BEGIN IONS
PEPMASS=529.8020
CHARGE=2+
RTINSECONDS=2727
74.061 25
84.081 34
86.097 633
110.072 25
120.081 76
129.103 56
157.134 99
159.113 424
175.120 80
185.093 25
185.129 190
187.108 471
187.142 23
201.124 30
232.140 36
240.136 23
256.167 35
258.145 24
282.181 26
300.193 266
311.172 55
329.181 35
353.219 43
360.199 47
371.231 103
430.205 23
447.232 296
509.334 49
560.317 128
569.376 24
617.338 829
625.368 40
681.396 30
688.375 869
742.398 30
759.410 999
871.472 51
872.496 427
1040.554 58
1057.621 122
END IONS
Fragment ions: 86.097 is immonium L/I, 157.134 is int. IA-CO, 159.113 is a2, 175.120 is y1, 185.129 is int. IA, 187.108 is b2, 201.124 is int. IS, 232.140 is y2, 240.136 is int. GIS-H2O, 256.167 is int. IAA, 258.145 is int. GIS, 282.181 is b3-H2O, 300.193 is b3, 311.172 is int. ISQ-H2O, 329.181 is int. ISQ, 353.219 is b4-H2O, 360.199 is y3, 371.231 is b4, 430.205 is y4-NH3, 447.232 is y4, 560.317 is y5, 617.338 is y6, 681.396 is b8-H2O, 688.375 is y7, 759.410 is y8, 872.496 is y9
Sequences that fit:
1. SVIAAGISQGR - 99%
Calculated monoisotopic mass: 1057.5880 Da; Share of listed intensity explained: 91%; Bond coverage: 9 of 10; From protein: H(+)/Cl(-) exchange transporter 7 (CLCN7, P51798); Protein positions: 255-265; Protein's organism: Homo sapiens; Observed mass: 1057.589 Da; Order not shown by the fragments: S1-V2

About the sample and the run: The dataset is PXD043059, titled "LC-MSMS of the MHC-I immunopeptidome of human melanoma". The sample comes from Homo sapiens. Conditions of this sample: extract: MHC class I immunoprecipitated peptides. Undigested sample; no protease applied. Measured on orbitrap.